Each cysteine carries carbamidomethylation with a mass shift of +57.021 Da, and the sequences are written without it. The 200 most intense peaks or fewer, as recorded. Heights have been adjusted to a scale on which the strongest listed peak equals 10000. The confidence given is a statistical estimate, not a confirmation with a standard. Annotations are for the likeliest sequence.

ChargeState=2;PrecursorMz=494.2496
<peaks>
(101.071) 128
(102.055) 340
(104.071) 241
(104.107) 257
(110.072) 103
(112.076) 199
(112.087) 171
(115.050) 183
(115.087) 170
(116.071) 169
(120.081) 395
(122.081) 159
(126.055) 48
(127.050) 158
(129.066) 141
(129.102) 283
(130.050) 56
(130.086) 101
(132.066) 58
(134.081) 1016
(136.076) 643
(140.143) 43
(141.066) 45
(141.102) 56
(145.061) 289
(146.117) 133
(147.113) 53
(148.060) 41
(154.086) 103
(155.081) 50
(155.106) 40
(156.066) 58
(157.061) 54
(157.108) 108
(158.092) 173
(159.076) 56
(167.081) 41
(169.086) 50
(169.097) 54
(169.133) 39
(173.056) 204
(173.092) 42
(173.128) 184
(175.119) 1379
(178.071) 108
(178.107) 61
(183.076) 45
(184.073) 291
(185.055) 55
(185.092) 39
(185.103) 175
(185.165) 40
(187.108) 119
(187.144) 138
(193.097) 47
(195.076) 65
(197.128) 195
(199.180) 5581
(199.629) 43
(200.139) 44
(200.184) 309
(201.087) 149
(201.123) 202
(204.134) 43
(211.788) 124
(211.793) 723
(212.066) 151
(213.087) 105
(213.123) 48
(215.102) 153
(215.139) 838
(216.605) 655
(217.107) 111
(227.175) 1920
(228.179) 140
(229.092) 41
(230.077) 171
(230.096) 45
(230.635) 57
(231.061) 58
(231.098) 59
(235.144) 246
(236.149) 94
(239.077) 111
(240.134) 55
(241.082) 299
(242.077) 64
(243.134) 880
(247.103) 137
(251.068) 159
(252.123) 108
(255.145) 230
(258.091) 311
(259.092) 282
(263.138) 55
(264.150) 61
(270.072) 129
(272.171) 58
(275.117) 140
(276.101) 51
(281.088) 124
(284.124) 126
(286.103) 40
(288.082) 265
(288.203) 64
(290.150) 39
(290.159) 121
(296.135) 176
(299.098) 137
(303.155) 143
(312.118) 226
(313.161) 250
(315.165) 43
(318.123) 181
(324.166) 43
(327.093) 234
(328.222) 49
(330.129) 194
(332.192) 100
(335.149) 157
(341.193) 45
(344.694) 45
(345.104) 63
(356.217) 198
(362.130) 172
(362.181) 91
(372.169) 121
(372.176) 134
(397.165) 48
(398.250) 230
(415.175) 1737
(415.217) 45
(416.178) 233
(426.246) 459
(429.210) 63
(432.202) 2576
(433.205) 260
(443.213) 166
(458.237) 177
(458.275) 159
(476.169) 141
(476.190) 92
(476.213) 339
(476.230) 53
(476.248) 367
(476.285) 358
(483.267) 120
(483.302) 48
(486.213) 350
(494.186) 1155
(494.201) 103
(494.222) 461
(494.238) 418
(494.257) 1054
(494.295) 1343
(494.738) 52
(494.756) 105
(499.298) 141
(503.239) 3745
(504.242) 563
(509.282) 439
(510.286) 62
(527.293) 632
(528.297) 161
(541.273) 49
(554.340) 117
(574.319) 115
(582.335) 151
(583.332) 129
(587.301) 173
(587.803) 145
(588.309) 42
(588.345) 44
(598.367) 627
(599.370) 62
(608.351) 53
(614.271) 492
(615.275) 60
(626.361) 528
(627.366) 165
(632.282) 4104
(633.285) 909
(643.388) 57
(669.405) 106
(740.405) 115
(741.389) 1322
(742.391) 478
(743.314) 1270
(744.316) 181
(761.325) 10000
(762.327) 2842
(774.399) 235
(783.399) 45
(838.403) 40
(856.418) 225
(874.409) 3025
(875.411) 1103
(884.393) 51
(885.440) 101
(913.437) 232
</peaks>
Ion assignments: y6 = 761.325, a2 = 199.180, y5 = 632.282, y4 = 503.239, y7 = 874.409, y6 isotope = 762.327, y3 = 432.202, b2 = 227.175, y3-NH3 = 415.175, y1 = 175.119, y6-H2O = 743.314, y7 isotope = 875.411, y5 isotope = 633.285, int. LE = 243.134, int. LE-CO = 215.139, y4 isotope = 504.242, y5-H2O = 614.271, y4-NH3 = 486.213, imm(E) = 102.055, int. PC = 258.091, a2 isotope = 200.184, int. EE-H2O = 241.082, int. EE = 259.092, y3 isotope = 433.205, y3-NH3 isotope = 416.178, int. EEA-H2O = 312.118, b3 = 356.217, int. EEA = 330.129, y2-NH3 = 318.123, y6-H2O isotope = 744.316, y1-NH3 = 158.092, imm(R-NH3) = 112.087, int. LEEA = 443.213, y2 = 335.149, int. EA = 201.087, b2 isotope = 228.179, int. LEE = 372.176, y1-H2O = 157.108, y4++ = 252.123, y5-H2O isotope = 615.275, int. EE-CO = 231.098, int. AP-CO = 141.102, int. AP = 169.097, a3 = 328.222, int. EA-H2O = 183.076, int. PC-CO = 230.096, int. EA-CO = 173.092
Ranking:
#1 ILEEAPCR (99%)
Modified residues: only the fixed ones
Error: -0.9 ppm
Bond coverage: 7 of 7
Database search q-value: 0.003
Protein match: Vitellogenin-2 (VTG2, P02845)
Neutral mass: 986.485 Da
Peptide ends: one end was not made by the enzyme
Residues the ladder does not order: none

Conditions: Extraction in GuHCl/TCEP/CAA/Tris buffer at 80 °C, LysC and trypsin digestion, C18 stage-tip cleanup; nanoLC-MS/MS on Orbitrap (Q Exactive HF/HF-X), data-dependent top-10 HCD, positive mode. Recorded for this sample: material: paint reconstruction (mock-up). The peptides result from digestion with trypsin. Ion dissociation was performed by HCD.